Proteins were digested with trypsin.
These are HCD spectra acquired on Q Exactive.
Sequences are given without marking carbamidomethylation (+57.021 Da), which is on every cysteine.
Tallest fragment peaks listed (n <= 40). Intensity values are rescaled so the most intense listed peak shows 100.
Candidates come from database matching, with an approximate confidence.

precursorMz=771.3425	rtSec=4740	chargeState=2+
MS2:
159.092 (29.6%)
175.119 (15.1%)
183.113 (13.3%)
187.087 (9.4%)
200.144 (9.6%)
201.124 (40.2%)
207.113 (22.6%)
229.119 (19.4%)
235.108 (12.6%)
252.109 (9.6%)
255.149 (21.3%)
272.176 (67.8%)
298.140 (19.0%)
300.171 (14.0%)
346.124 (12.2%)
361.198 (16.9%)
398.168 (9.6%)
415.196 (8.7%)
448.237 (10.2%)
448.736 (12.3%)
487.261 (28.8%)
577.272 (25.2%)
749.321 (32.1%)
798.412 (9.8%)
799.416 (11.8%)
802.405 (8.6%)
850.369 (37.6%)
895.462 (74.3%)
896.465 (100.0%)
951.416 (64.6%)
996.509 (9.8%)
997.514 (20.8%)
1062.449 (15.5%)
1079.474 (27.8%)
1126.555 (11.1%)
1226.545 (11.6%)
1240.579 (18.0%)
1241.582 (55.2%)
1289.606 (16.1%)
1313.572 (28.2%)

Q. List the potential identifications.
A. {"EVSFQTTGDSEWR": 0.90}

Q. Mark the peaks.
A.
  159.09 imm(W)
  175.12 y1
  201.12 a2
  229.12 b2
  298.14 b3-H2O
  361.20 y2
  577.27 y4
  749.32 y6
  850.37 y7
  951.42 y8
  1062.45 y9-NH3
  1079.47 y9
  1226.55 y10
  1313.57 y11

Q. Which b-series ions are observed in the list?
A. b2.

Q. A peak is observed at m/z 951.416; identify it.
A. At m/z 951.416 the ion is y8, which denotes the last 8 residues (TTGDSEWR), charge 1+.

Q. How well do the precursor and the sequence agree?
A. Taking 771.3470 as the calculated m/z, the error equals -5.8 ppm.

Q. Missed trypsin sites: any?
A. Zero missed sites.